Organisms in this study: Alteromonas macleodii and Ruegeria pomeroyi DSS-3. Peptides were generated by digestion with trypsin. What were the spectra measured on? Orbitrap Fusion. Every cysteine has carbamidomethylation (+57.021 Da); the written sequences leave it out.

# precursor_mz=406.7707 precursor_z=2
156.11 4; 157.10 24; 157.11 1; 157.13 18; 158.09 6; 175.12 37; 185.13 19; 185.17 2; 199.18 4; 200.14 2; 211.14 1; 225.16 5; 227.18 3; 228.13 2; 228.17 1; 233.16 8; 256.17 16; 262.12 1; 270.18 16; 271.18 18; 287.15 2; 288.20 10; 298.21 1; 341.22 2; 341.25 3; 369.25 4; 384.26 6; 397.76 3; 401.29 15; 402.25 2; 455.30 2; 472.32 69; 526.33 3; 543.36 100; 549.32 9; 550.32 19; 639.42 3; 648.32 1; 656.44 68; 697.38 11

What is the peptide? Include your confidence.
1) GVLAALLR [0.99]

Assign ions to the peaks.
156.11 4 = unassigned; 157.10 24 = b2; 157.11 1 = y1-H2O; 157.13 18 = int LA-CO; 158.09 6 = y1-NH3; 175.12 37 = y1; 185.13 19 = int LA; 185.17 2 = unassigned; 199.18 4 = int LL-CO; 200.14 2 = unassigned; 211.14 1 = unassigned; 225.16 5 = unassigned; 227.18 3 = int LL; 228.13 2 = unassigned; 228.17 1 = unassigned; 233.16 8 = unassigned; 256.17 16 = int LAA; 262.12 1 = unassigned; 270.18 16 = b3; 271.18 18 = y2-NH3; 287.15 2 = unassigned; 288.20 10 = y2; 298.21 1 = int ALL; 341.22 2 = b4; 341.25 3 = unassigned; 369.25 4 = int LAAL; 384.26 6 = y3-NH3; 397.76 3 = parent-H2O²⁺; 401.29 15 = y3; 402.25 2 = unassigned; 455.30 2 = y4-NH3; 472.32 69 = y4; 526.33 3 = y5-NH3; 543.36 100 = y5; 549.32 9 = unassigned; 550.32 19 = unassigned; 639.42 3 = y6-NH3; 648.32 1 = unassigned; 656.44 68 = y6; 697.38 11 = unassigned

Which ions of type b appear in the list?
b2, b3 and b4.